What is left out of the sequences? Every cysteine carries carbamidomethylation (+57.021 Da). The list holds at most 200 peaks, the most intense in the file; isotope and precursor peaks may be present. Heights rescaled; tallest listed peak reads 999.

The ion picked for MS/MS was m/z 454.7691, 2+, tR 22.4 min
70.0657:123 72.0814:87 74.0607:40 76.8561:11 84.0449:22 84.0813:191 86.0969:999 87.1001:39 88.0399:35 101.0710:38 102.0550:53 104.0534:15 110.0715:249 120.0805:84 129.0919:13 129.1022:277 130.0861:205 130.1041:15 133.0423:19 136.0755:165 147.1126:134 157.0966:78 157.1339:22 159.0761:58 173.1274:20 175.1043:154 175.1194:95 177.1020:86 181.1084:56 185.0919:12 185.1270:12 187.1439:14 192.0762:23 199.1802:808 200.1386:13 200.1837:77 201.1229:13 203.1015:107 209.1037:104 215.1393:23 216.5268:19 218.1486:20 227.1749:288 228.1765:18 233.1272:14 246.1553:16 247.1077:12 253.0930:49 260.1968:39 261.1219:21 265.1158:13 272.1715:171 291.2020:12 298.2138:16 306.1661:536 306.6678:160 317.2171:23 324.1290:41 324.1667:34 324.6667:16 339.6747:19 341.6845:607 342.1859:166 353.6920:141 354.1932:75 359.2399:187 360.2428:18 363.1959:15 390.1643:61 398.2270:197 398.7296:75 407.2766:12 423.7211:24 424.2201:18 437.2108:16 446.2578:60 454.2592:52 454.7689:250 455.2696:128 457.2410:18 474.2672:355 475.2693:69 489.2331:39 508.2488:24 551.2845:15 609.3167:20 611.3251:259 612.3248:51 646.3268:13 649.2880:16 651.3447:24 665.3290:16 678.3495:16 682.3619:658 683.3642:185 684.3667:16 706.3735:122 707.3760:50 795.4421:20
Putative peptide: LIAHDLAR - high, 99%
Formula: C40H69N13O11
Monoisotopic mass: 907.5240 Da
Intensity explained: 68%
Bond coverage: 7 of 7
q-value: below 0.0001
Protein: acetyl-CoA C-acyltransferase (100115579, A0A7M7GBC1)
Observed mass: 907.524 Da
Residues whose order the peaks leave open: none
Matched peaks: 86.0969 imm. L/I | 87.1001 imm. L/I 13C | 88.0399 imm. D | 110.0715 imm. H | 157.1339 internal-IA-CO | 175.1194 y1 | 181.1084 internal-AH-CO | 185.1270 internal-IA | 199.1802 a2 | 200.1837 a2 13C | 209.1037 internal-AH | 227.1749 b2 | 228.1765 b2 13C | 246.1553 y2 | 253.0930 internal-HD | 298.2138 b3 | 306.1661 y5^2+ | 306.6678 y5^2+ 13C | 324.1290 internal-AHD | 341.6845 y6^2+ | 342.1859 y6^2+ 13C | 359.2399 y3 | 360.2428 y3 13C | 398.2270 y7^2+ | 398.7296 y7^2+ 13C | 437.2108 internal-IAHD | 446.2578 precursor-NH3^2+ | 454.7689 precursor^2+ | 455.2696 precursor^2+ 13C | 457.2410 y4-NH3 | 474.2672 y4 | 475.2693 y4 13C | 611.3251 y5 | 612.3248 y5 13C | 665.3290 y6-NH3 | 682.3619 y6 | 683.3642 y6 13C | 684.3667 y6 13C2 | 795.4421 y7

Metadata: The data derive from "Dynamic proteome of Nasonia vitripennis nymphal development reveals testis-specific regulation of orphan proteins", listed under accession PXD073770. Source organism: Nasonia vitripennis. Protease: trypsin. Measurements were performed with Q Exactive HF as the instrument.